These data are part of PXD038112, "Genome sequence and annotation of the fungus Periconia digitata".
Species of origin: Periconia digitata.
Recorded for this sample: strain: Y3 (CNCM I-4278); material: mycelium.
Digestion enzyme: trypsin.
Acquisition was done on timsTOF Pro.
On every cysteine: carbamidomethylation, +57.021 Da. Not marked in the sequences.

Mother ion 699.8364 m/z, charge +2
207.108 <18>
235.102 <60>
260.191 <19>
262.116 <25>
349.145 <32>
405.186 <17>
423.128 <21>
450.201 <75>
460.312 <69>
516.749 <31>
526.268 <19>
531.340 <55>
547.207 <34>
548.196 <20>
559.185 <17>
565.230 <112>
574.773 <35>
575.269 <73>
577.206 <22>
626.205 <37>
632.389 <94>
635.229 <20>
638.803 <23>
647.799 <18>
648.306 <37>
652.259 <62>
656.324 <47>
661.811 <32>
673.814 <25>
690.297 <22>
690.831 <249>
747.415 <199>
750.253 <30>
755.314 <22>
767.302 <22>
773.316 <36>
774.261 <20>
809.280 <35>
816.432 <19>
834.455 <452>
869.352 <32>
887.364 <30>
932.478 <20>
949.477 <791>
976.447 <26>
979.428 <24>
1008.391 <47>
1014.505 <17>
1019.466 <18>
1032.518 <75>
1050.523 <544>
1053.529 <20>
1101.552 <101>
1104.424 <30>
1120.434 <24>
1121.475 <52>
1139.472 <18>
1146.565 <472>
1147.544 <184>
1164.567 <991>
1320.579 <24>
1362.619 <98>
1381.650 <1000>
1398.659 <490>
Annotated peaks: 260.191 -> y_2; 460.312 -> y_4; 531.340 -> y_5; 632.389 -> y_6; 747.415 -> y_7; 834.455 -> y_8; 949.477 -> y_9; 1050.523 -> y_10; 1164.567 -> y_11; 656.324 -> y_12++; 235.102 -> b_2; 349.145 -> b_3; 450.201 -> b_4; 565.230 -> b_5; 652.259 -> b_6; 1139.472 -> b_11; 816.432 -> y_8-H2O; 1032.518 -> y_10-H2O; 1146.565 -> y_11-H2O; 1147.544 -> y_11-NH3; 647.799 -> y_12-NH3++; 547.207 -> b_5-H2O; 548.196 -> b_5-NH3; 635.229 -> b_6-NH3; 750.253 -> b_7-NH3; 1008.391 -> b_10-H2O; 1121.475 -> b_11-H2O; 207.108 -> a_2; 690.831 -> precursor-H2O++; 1398.659 -> precursor; 262.116 -> internal FN
Sequences that fit:
1. SFNTDSDTASIIK 0.99
Modifications: none
Formula: C59H95N15O24
Cleavages seen: 10 of 12
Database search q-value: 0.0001
Observed mass: 1397.658 Da
Residues the ladder does not order: S10-I11, I12-K13